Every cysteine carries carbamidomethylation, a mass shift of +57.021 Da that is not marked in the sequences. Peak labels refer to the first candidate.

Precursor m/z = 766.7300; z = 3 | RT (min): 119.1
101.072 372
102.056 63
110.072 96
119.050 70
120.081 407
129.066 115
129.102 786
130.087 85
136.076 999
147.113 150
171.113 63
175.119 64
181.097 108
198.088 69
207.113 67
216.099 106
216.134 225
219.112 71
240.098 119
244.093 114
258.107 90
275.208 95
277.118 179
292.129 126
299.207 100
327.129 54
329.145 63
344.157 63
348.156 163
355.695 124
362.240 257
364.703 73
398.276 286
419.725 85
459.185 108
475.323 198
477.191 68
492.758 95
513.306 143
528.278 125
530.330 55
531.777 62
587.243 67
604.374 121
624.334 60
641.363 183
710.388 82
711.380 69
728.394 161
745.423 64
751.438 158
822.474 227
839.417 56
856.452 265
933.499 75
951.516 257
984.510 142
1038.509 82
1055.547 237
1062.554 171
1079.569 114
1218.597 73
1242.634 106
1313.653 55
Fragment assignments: 147.113: y1; 275.208: y2; 362.240: y3; 475.323: y4; 604.374: y5; 751.438: y6; 822.474: y7; 951.516: y8; 1079.569: y9; 1242.634: y10; 299.207: b3; 398.276: b4; 513.306: b5; 641.363: b6; 728.394: b7; 364.703: b7²⁺; 856.452: b8; 984.510: b9; 492.758: b9²⁺; 1055.547: b10; 528.278: b10²⁺; 1218.597: b11; 129.102: y1-H2O; 130.087: y1-NH3; 933.499: y8-H2O; 1062.554: y9-NH3; 531.777: y9-NH3²⁺; 624.334: b6-NH3; 710.388: b7-H2O; 355.695: b7-H2O²⁺; 839.417: b8-NH3; 419.725: b8-H2O²⁺; 1038.509: b10-NH3; 171.113: GI internal; 198.088: QS-H2O internal; 216.099: QS internal; 216.134: SK internal; 219.112: AF internal; 240.098: QE-H2O internal; 244.093: DQ internal; 258.107: QE internal; 277.118: FE internal; 292.129: YQ internal; 329.145: QEA internal; 344.157: QSQ internal; 348.156: EAF internal; 459.185: DQSQ internal; 101.072: imm. Q; 102.056: imm. E; 120.081: imm. F; 136.076: imm. Y
Peptide call: KGIVDQSQQAYQEAFEISKK picked at isotope +1
Confidence in the match: probable
Mods: none
Chemical formula: C101H161N27O34
Monoisotopic mass: 2296.1699 Da
Matched intensity: 90%
Source protein: 14-3-3 protein zeta/delta (YWHAZ, P63104)
Taxon: Homo sapiens
Observed mass: 2297.168 Da (M+1 peak)

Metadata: Source organism: Homo sapiens. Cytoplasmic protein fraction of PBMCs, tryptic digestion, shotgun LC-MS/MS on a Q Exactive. Experimental condition: material: peripheral blood mononuclear cells; treatment: inflammatory stimulation; extract: cytoplasmic protein fraction; method: Q Exactive, shotgun LC-MS/MS. Digestion of the proteins employed trypsin. Tandem mass spectra were obtained by HCD.